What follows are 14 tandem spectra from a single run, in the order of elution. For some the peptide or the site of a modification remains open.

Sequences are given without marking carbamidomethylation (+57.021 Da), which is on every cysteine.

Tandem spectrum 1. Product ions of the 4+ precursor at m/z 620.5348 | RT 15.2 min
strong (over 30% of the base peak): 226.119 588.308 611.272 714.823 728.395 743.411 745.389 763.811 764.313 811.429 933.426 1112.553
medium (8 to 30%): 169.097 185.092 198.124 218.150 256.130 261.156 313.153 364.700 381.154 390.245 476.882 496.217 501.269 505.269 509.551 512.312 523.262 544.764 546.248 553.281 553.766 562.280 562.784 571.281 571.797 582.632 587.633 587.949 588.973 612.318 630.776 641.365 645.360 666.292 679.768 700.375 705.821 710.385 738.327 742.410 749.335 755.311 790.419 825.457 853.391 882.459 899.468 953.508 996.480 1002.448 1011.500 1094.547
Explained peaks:
  390.25 y3 +RSK
  505.27 y4 +D
  169.10 y4^3+
  749.34 y6 +ED
  933.43 y8 +PS
  679.77 y12^2+
  763.81 y14^2+ +PA
  509.55 y14^3+
  512.31 b6
  641.37 b7 +E
  728.40 b8 +S
  364.70 b8^2+
  825.46 b9 +P
  953.51 b10 +Q
  1002.45 y9-98
  630.78 y12-98^2+
  666.29 y13-98^2+
  714.82 y14-98^2+
  755.31 y14-17^2+
  710.39 b8-18
  256.13 internal PAS
  313.15 internal SPQ
  764.31 y14^2+ isotope
Suggested sequence: KLAAGAESPQPASGNS[+79.9663]PSEDDRSK, highly likely, 90% / KLAAGAESPQPAS[+79.9663]GNSPSEDDRSK, less likely, 10%
The peaks do not settle the modification site.
Modifications: phosphorylation on S16
Chemical formula: C97H160N31O43P
Share of listed intensity explained: 43%
Bond coverage: 10 of 23
Measured neutral mass: 2478.110 Da
Probable co-eluting peptide: KTEAPAAAGPEAK [z=2] - y2 218.15, y5 501.27, y9 811.43, b12 1094.55, y12 1112.55

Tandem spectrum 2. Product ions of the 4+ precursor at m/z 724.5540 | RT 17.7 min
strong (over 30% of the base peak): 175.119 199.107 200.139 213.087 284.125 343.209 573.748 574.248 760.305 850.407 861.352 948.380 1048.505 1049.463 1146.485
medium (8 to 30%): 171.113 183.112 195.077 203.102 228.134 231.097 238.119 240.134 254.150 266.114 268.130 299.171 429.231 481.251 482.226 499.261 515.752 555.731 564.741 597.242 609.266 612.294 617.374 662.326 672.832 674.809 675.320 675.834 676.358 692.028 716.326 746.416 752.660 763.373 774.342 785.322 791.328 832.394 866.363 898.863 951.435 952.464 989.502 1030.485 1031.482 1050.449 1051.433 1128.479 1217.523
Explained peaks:
  175.12 y1 +R
  617.37 y5
  746.42 y6 +E
  989.50 y8 +DQ
  674.81 y11^2+ +DED
  228.13 b2 +NL
  299.17 b3 +A
  429.23 y7-17^2+
  254.15 b5-17^2+
  200.14 a2
Suggested sequence: NLAKPGVTS[+79.9663]TS[+79.9663]DSEDEDDQEGEKKR, less likely, 15% / NLAKPGVTS[+79.9663]TSDS[+79.9663]EDEDDQEGEKKR, less likely, 15% / NLAKPGVT[+79.9663]STS[+79.9663]DSEDEDDQEGEKKR, less likely, 10% / NLAKPGVT[+79.9663]STSDS[+79.9663]EDEDDQEGEKKR, less likely, 10% / other, about even, 50%
The peaks do not settle the modification site.
Measured neutral mass: 2894.187 Da

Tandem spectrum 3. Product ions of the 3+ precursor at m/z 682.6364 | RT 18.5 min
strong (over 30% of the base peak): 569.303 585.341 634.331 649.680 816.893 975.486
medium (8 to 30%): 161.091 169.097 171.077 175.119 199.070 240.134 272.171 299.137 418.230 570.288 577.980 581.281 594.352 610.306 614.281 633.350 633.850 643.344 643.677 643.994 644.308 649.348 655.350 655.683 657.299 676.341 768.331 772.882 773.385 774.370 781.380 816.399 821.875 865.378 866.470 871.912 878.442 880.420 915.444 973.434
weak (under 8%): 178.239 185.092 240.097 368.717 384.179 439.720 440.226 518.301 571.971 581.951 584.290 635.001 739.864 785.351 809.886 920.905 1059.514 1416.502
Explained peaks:
  175.12 y1 +R
  272.17 y2 +P
  569.30 y5 +APE
  781.38 y7 +PD
  878.44 y8 +P
  439.72 y8^2+
  975.49 y9 +P
  865.38 y16^2+
  772.88 y15-98^2+
  816.40 y16-98^2+
  880.42 y17-98^2+
  920.91 y17-17^2+
  171.08 b2-18
  299.14 b3-18
  973.43 b10-98
  161.09 a2
  440.23 y8^2+ isotope
  773.39 y15-98^2+ isotope
Suggested sequence: STQSGSERAS[+79.9663]PPPDAPEPR, highly likely, 85% / STQSGS[+79.9663]ERASPPPDAPEPR, less likely, 15%
The peaks do not settle the modification site.
Modifications: phosphorylation on S10
Chemical formula: C80H129N26O35P
Share of listed intensity explained: 33%
Bond coverage: 7 of 18
Measured neutral mass: 2044.887 Da

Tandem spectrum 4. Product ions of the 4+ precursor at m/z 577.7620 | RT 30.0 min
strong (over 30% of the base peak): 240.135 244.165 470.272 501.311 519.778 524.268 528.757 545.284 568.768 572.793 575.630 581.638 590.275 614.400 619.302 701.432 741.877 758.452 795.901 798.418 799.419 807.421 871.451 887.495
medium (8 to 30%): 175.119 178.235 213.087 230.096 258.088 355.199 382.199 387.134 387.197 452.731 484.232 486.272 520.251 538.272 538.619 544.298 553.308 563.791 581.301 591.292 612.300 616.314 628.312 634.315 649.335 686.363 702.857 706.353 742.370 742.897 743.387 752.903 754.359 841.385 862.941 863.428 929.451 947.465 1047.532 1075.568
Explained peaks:
  175.12 y1 +R
  470.27 y4 +PPT
  484.23 y8^2+
  590.28 y10^2+ +PD
  355.20 b4
  553.31 y5-98
Suggested sequence: VPSAPGQES[+79.9663]PVPDTKST[+79.9663]PPTR, more likely than not, 70% / VPSAPGQES[+79.9663]PVPDTKS[+79.9663]TPPTR, less likely, 5% / VPSAPGQES[+79.9663]PVPDT[+79.9663]KSTPPTR, less likely, 5% / other, less likely, 20%
The peaks do not settle the modification site.
Measured neutral mass: 2307.019 Da

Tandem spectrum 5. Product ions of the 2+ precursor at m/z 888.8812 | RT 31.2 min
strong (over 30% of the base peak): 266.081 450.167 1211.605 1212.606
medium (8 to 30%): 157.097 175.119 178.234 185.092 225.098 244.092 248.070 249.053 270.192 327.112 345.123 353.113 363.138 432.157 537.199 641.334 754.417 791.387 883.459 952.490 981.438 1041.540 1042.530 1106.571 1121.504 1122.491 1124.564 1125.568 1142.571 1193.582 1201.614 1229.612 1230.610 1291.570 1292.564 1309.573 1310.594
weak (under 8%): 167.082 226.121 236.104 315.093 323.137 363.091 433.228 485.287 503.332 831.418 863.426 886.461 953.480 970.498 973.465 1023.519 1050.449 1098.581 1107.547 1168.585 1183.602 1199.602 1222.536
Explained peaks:
  266.08 y2 +CS
  353.11 y3 +S
  450.17 y4 +P
  537.20 y5 +S
  270.19 b2 +RL
  485.29 b4 +SQ
  981.44 b8
  248.07 y2-18
  432.16 y4-18
  641.33 b6-98
  754.42 b7-98
  883.46 b8-98
  970.50 b9-98
  1041.54 b10-98
  1121.50 b10-18
  1122.49 b10-17
  1142.57 b11-98
  1222.54 b11-18
  1229.61 b12-98
  1309.57 b12-18
  157.10 internal SP-28
  167.08 internal SP-18
  185.09 internal SP
  327.11 internal PSC-18
  345.12 internal PSC
  1230.61 b12-98 isotope
Suggested sequence: RLSQS[+79.9663]SLESATSPSCS, about even, 50% / RLSQSS[+79.9663]LESATSPSCS, about even, 45%
The peaks do not settle the modification site.
Measured neutral mass: 1775.748 Da

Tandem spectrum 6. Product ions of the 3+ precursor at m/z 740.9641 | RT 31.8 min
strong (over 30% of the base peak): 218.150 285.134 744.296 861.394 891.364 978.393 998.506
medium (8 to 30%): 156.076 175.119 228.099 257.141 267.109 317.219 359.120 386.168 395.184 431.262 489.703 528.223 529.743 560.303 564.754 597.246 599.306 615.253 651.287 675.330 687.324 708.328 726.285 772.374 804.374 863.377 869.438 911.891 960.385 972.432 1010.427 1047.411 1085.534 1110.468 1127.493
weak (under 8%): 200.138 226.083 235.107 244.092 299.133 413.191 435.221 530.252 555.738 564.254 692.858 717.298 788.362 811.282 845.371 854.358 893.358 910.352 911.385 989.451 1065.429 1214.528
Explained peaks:
  218.15 y2 +AK
  317.22 y3 +V
  431.26 y4 +N
  560.30 y5 +E
  675.33 y6 +D
  804.37 y7 +E
  861.39 y8 +G
  989.45 y9 +Q
  285.13 b2 +HF
  413.19 b3 +Q
  528.22 b4 +D
  615.25 b5 +S
  744.30 b6 +E
  891.36 b7 +F
  978.39 b8 +S
  489.70 b8^2+
  1065.43 b9 +S
  200.14 y2-18
  972.43 y9-17
  529.74 y10-98^2+
  395.18 b3-18
  597.25 b5-18
  726.29 b6-18
  960.39 b8-18
  1047.41 b9-18
  257.14 a2
  235.11 internal FS
  244.09 internal QD
  359.12 internal DEN
Suggested sequence: HFQDSEFSSS[+79.9663]QGEDENVAK, almost certain, 98%
Modifications: phosphorylation on S10
Chemical formula: C89H130N25O40P
Share of listed intensity explained: 61%
Bond coverage: 16 of 18
Measured neutral mass: 2219.870 Da

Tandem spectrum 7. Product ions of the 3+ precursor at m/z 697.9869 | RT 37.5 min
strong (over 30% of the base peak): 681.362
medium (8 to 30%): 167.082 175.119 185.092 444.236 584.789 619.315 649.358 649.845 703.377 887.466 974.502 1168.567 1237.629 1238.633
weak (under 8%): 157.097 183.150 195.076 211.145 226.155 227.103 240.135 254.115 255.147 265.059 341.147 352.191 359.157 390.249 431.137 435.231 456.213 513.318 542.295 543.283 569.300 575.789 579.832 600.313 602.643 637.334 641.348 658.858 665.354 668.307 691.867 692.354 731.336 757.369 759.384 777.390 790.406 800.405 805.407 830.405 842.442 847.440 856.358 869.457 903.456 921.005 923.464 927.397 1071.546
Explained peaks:
  175.12 y1 +R
  390.25 y3 +SK
  703.38 y6 +PTD
  352.19 y6^2+
  790.41 y7 +S
  887.47 y8 +P
  444.24 y8^2+
  974.50 y9 +S
  1071.55 y10 +P
  668.31 y12^2+ +PS[+79.9663]
  757.37 b8
  869.46 y8-18
  435.23 y8-18^2+
  1237.63 y12-98
  619.32 y12-98^2+
  903.46 y18-98^2+
  359.16 internal PSSS
  456.21 internal PSSSP
  569.30 internal PSSSPI
  1238.63 y12-98 isotope
Suggested sequence: MGPSSSPIPS[+79.9663]PSPSPTDSKR, highly likely, 90%
Modifications: phosphorylation on S10
Chemical formula: C84H139N24O34PS
Share of listed intensity explained: 35%
Bond coverage: 8 of 19
Measured neutral mass: 2090.939 Da

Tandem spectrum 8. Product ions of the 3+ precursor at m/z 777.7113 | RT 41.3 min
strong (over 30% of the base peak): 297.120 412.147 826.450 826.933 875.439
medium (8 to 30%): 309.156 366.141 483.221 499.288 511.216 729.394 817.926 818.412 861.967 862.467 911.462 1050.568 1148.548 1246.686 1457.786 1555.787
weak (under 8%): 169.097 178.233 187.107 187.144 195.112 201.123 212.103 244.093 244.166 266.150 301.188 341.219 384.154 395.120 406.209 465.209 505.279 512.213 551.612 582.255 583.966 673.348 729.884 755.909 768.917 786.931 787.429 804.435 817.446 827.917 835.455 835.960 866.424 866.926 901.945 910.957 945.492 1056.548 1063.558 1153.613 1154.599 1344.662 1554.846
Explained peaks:
  244.17 y2 +PK
  301.19 y3 +G
  499.29 y5 +PT
  1148.55 y10
  1344.66 y12 +PV
  875.44 y16^2+
  910.96 y17^2+ +A
  297.12 b3 +[-17.0265]-QGQ
  412.15 b4 +D
  511.22 b5 +V
  582.26 b6 +A
  1050.57 y10-98
  1246.69 y12-98
  1457.79 y14-98
  729.39 y14-98^2+
  1554.85 y15-98
  826.45 y16-98^2+
  866.93 y16-17^2+
  861.97 y17-98^2+
  901.95 y17-18^2+
  395.12 b4-17
  384.15 a4
  483.22 a5
  169.10 internal AP
  195.11 internal PP
  212.10 internal PN
  244.09 internal QD
  266.15 internal APP
  309.16 internal PPN
  406.21 internal PPPN
  505.28 internal PPNPV
  862.47 y17-98^2+ isotope
  911.46 y17^2+ isotope
Suggested sequence: [-17.0265]-QGQDVAPPPNPVPQRTS[+79.9663]PTGPK, highly likely, 90% / [-17.0265]-QGQDVAPPPNPVPQRT[+79.9663]SPTGPK, less likely, 10%
The peaks do not settle the modification site.
Modifications: cyclisation to pyroglutamate on the N-terminus and phosphorylation on S17
Chemical formula: C98H156N29O35P
Share of listed intensity explained: 67%
Bond coverage: 9 of 21
Measured neutral mass: 2330.112 Da

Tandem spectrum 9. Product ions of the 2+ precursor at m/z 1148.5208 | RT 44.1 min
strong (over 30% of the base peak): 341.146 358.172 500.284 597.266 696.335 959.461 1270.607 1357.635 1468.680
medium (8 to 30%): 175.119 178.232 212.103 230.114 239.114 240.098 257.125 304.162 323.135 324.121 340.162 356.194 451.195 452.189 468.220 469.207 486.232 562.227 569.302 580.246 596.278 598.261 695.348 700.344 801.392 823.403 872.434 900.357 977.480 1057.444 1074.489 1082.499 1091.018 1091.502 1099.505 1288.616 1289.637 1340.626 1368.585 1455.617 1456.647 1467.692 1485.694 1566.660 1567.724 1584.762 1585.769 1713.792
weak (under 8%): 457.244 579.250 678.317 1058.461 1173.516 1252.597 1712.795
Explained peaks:
  175.12 y1 +R
  304.16 y2 +E
  500.28 y4 +PV
  1057.44 y9
  1368.59 y12 +PVD
  1455.62 y13 +S
  257.13 b2 +QQ
  358.17 b3 +T
  486.23 b4 +Q
  569.30 y5-98
  700.34 y6-98
  801.39 y7-98
  872.43 y8-98
  959.46 y9-98
  1074.49 y10-98
  1270.61 y12-98
  1357.64 y13-98
  1485.69 y14-98
  1566.66 y14-17
  1584.76 y15-98
  239.11 b2-18
  240.10 b2-17
  340.16 b3-18
  341.15 b3-17
  468.22 b4-18
  469.21 b4-17
  596.28 b5-18
  597.27 b5-17
  695.35 b6-18
  696.34 b6-17
  823.40 b7-18
  212.10 internal QT-18
  230.11 internal QT
  356.19 internal QQV
  457.24 internal TQQV
  1585.77 y15-98 isotope
Suggested sequence: QQTQQVQSPVDSATMS[+79.9663]PVER, almost certain, 99%
Modifications: phosphorylation on S16
Chemical formula: C90H151N28O38PS
Share of listed intensity explained: 71%
Bond coverage: 9 of 19
Measured neutral mass: 2295.027 Da

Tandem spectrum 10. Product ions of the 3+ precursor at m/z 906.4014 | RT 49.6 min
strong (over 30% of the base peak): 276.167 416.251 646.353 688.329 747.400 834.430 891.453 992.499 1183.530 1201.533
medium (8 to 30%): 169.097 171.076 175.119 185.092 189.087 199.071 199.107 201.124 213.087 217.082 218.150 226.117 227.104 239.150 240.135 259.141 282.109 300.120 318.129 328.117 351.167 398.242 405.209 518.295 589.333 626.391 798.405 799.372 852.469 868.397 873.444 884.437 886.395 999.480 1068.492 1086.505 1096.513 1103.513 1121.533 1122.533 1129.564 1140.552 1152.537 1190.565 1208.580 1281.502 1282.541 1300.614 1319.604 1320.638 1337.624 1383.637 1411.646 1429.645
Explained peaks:
  175.12 y1 +R
  276.17 y2 +T
  405.21 y3 +E
  518.30 y4 +L
  589.33 y5 +A
  646.35 y6 +G
  747.40 y7 +T
  834.43 y8 +S
  891.45 y9 +G
  992.50 y10 +T
  1121.53 y11 +E
  1208.58 y12 +S
  1337.62 y13 +E
  1201.53 y22^2+
  688.33 b6
  1281.50 b11
  259.14 y2-17
  873.44 y9-18
  1190.57 y12-18
  1319.60 y13-18
  1152.54 y22-98^2+
  1068.49 b10-98
  1183.53 b11-98
  1411.65 b13-98
  171.08 internal ST-18
  189.09 internal ST
  199.07 internal SE-18
  201.12 internal IS
  217.08 internal SE
  300.12 internal SET-18
  318.13 internal SET
  1122.53 y11 isotope
Suggested sequence: SDISERPS[+79.9663]VDDVESETGSTGALETR, highly likely, 90% / SDISERPSVDDVES[+79.9663]ETGSTGALETR, less likely, 5%
The peaks do not settle the modification site.
Modifications: phosphorylation on S8
Chemical formula: C105H174N31O51P
Share of listed intensity explained: 66%
Bond coverage: 16 of 24
Measured neutral mass: 2716.182 Da

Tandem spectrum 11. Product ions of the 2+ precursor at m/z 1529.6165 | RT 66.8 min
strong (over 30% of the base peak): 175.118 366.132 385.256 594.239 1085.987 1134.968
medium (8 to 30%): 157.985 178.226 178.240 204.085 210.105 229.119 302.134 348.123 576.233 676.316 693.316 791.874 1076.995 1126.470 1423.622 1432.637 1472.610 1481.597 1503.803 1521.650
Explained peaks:
  175.12 y1 +R
  385.26 y3 +PL
  366.13 b3 +YSD
  594.24 b5 +VE
  693.32 b6 +V
  348.12 b3-18
  576.23 b5-18
  302.13 internal SDV
Suggested sequence: YSDVEVPASVTGHSFAS[+79.9663]DGDSGTCS[+79.9663]PLR, less likely, 15% / YSDVEVPASVTGHSFASDGDS[+79.9663]GTCS[+79.9663]PLR, less likely, 10% / YSDVEVPASVTGHS[+79.9663]FASDGDSGTCS[+79.9663]PLR, less likely, 5% / other, more likely than not, 70%
The peaks do not settle the modification site.
Measured neutral mass: 3057.218 Da

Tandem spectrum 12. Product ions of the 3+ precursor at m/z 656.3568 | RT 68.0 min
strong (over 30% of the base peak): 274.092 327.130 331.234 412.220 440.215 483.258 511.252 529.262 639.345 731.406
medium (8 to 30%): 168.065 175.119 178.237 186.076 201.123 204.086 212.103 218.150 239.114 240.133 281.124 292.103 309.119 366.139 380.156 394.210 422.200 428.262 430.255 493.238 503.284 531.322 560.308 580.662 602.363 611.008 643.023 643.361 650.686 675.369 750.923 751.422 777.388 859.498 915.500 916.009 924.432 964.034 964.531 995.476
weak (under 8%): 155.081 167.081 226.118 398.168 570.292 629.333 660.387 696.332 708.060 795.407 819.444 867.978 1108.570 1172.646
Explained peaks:
  175.12 y1 +R
  531.32 y5
  602.36 y6 +A
  731.41 y7 +E
  859.50 y8 +K
  430.26 y8^2+
  1172.65 y11 +EAL
  750.92 y15^2+
  819.44 y16^2+ +H
  696.33 b7
  795.41 b8 +V
  924.43 b9 +E
  995.48 b10 +A
  1108.57 b11 +L
  777.39 b8-18
  201.12 a2
  650.69 parent-17^3+
  751.42 y15^2+ isotope
Suggested sequence: EVTHSAAVEALKEAGSIVR, almost certain, 99%
Modifications: none
Chemical formula: C84H143N25O29
Share of listed intensity explained: 22%
Bond coverage: 11 of 18
Measured neutral mass: 1966.049 Da

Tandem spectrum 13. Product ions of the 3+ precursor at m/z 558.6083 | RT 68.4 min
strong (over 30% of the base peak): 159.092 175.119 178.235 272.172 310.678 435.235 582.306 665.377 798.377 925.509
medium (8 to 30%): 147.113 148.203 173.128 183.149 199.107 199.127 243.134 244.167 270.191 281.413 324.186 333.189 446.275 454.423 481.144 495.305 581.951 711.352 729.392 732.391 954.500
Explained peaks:
  175.12 y1 +R
  272.17 y2 +P
  435.24 y3 +Y
  582.31 y4 +F
  711.35 y5 +E
  798.38 y6 +S
  270.19 b2 +RI
  495.31 b4 +PQ
  665.38 b6-98
  333.19 b6-98^2+
Suggested sequence: RIPQS[+79.9663]TLSEFYPR, more likely than not, 75% / RIPQST[+79.9663]LSEFYPR, less likely, 20%
The peaks do not settle the modification site.
Measured neutral mass: 1672.803 Da

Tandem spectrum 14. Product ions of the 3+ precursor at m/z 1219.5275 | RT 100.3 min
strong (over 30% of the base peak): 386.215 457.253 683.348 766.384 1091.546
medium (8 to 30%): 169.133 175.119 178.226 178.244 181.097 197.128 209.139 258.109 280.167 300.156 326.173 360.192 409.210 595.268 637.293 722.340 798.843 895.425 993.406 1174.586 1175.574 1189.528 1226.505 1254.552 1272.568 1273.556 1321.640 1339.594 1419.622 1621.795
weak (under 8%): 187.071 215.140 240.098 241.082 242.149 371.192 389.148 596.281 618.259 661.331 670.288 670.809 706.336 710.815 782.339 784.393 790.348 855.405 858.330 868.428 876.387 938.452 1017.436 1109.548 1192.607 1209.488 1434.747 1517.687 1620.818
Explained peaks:
  175.12 y1 +R
  386.22 y3 +PN
  457.25 y4 +A
  683.35 y6 +PE
  993.41 y8 +ET[+79.9663]
  1189.53 y10 +PV
  595.27 y10^2+
  215.14 b2 +LT
  722.34 b6
  1226.51 b10
  1339.59 b11 +L
  766.38 y7-98
  895.43 y8-98
  1091.55 y10-98
  1272.57 y11-98
  1419.62 y12-98
  197.13 b2-18
  360.19 b3-18
  187.07 internal GE
  240.10 internal QE-18
  242.15 internal LQ
  258.11 internal QE
  300.16 internal LGE
  326.17 internal PVE
  371.19 internal LQE
  389.15 internal QEM
Suggested sequence: LTYSQETCENLQEMLGELFT[+79.9663]PVET[+79.9663]PEAPNR, highly likely, 90%
Modifications: phosphorylation on T20 and phosphorylation on T24
Chemical formula: C150H236N38O60P2S2
Share of listed intensity explained: 63%
Bond coverage: 10 of 29
Measured neutral mass: 3655.561 Da

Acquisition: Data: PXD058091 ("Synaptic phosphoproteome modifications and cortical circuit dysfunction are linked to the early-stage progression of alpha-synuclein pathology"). Sampled organism(s): Mus musculus. enzyme=trypsin. These are HCD spectra acquired on Orbitrap Fusion Lumos.